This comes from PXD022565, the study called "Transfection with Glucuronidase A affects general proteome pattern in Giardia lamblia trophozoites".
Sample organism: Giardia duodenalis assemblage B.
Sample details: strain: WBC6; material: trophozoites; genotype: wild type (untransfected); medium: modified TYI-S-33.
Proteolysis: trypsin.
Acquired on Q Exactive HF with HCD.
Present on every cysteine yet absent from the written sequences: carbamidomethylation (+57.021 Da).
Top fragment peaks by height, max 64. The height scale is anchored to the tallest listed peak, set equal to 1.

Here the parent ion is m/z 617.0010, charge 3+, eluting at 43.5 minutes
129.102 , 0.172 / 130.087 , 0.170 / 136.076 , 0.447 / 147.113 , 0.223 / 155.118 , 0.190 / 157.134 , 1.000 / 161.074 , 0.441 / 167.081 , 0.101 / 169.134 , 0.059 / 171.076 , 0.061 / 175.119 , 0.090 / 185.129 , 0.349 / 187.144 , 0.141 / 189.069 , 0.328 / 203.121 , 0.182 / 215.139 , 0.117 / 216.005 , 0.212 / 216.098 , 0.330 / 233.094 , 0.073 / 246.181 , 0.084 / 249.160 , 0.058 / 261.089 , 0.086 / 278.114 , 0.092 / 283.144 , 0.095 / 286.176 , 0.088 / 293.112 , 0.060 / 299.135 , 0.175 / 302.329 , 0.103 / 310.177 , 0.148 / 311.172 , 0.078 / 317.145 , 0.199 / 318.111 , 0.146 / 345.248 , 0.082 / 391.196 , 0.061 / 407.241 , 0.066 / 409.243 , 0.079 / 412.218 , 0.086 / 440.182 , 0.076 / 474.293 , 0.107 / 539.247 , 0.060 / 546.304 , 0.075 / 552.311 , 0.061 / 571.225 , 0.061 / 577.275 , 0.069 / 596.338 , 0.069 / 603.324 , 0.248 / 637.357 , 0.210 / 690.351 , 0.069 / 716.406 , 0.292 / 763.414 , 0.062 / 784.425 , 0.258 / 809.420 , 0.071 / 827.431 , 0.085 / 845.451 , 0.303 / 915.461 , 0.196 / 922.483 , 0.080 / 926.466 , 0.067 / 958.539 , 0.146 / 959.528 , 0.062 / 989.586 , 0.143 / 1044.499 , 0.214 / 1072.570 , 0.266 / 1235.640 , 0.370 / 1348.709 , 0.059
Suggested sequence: ALTNTLYNLELGHVYK 99%
Elemental formula: C85H133N21O25; Precursor error: +1.6 ppm; Backbone bonds with an ion: 13 of 15; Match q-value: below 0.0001; Taxon: Giardia duodenalis; Observed mass: 1847.981 Da; Stretches of unproven order: A1-L2, N4-T5
Explained peaks: y1-H2O+ = 129.102, y1-NH3+ = 130.087, imm Y = 136.076, y1+ = 147.113, a2+ = 157.134, b2+ = 185.129, int LT-CO = 187.144, int LT = 215.139, int TN = 216.098, int YN = 278.114, b3+ = 286.176, int TNT-H2O = 299.135, y2+ = 310.177, int TNT = 317.145, int LYN = 391.196, int LGHV = 407.241, y3+ = 409.243, y4+ = 546.304, b6-H2O+ = 596.338, y5+ = 603.324, y6+ = 716.406, y7-H2O+ = 827.431, y7+ = 845.451, y8+ = 958.539, y9+ = 1072.570, y10+ = 1235.640, y11+ = 1348.709